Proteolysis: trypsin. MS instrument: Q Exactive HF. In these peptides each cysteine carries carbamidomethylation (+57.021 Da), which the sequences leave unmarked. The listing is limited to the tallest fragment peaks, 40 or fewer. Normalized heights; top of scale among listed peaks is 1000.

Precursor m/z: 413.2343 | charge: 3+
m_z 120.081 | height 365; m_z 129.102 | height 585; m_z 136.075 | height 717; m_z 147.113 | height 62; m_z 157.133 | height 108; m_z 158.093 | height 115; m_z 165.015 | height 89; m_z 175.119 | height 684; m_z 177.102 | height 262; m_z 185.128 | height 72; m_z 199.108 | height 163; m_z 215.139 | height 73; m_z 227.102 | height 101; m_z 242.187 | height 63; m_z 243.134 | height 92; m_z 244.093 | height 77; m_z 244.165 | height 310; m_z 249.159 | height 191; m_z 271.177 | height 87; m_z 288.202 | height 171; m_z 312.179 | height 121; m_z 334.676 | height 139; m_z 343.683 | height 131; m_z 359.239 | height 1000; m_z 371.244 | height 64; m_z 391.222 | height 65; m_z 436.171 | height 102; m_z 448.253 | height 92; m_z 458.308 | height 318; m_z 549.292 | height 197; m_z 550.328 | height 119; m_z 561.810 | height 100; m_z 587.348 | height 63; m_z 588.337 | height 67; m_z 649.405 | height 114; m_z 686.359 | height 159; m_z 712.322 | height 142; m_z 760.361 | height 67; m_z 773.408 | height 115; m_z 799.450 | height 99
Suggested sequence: PELVIHTSVSR
How sure: 99%
Modified residues: none
Elemental formula: C54H92N16O17
Mass error: -1.3 ppm
Explained intensity: 27%
Cleavages seen: 6 of 10
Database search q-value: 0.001
Measured neutral mass: 1236.681 Da
Order not fixed by the main ion series: P1-E2, L3-V4, S8-S10
Fragment annotation:
m_z 120.081 | height 365 | ann ?; m_z 129.102 | height 585 | ann ?; m_z 136.075 | height 717 | ann ?; m_z 147.113 | height 62 | ann ?; m_z 157.133 | height 108 | ann ?; m_z 158.093 | height 115 | ann y1-NH3+; m_z 165.015 | height 89 | ann ?; m_z 175.119 | height 684 | ann y1+; m_z 177.102 | height 262 | ann ?; m_z 185.128 | height 72 | ann ?; m_z 199.108 | height 163 | ann a2+; m_z 215.139 | height 73 | ann ?; m_z 227.102 | height 101 | ann b2+; m_z 242.187 | height 63 | ann ?; m_z 243.134 | height 92 | ann ?; m_z 244.093 | height 77 | ann ?; m_z 244.165 | height 310 | ann ?; m_z 249.159 | height 191 | ann ?; m_z 271.177 | height 87 | ann ?; m_z 288.202 | height 171 | ann ?; m_z 312.179 | height 121 | ann ?; m_z 334.676 | height 139 | ann y6-H2O++; m_z 343.683 | height 131 | ann y6++; m_z 359.239 | height 1000 | ann ?; m_z 371.244 | height 64 | ann ?; m_z 391.222 | height 65 | ann y7-H2O++; m_z 436.171 | height 102 | ann ?; m_z 448.253 | height 92 | ann y4+; m_z 458.308 | height 318 | ann ?; m_z 549.292 | height 197 | ann y5+; m_z 550.328 | height 119 | ann ?; m_z 561.810 | height 100 | ann y10-H2O++; m_z 587.348 | height 63 | ann ?; m_z 588.337 | height 67 | ann ?; m_z 649.405 | height 114 | ann ?; m_z 686.359 | height 159 | ann y6+; m_z 712.322 | height 142 | ann ?; m_z 760.361 | height 67 | ann ?; m_z 773.408 | height 115 | ann ?; m_z 799.450 | height 99 | ann y7+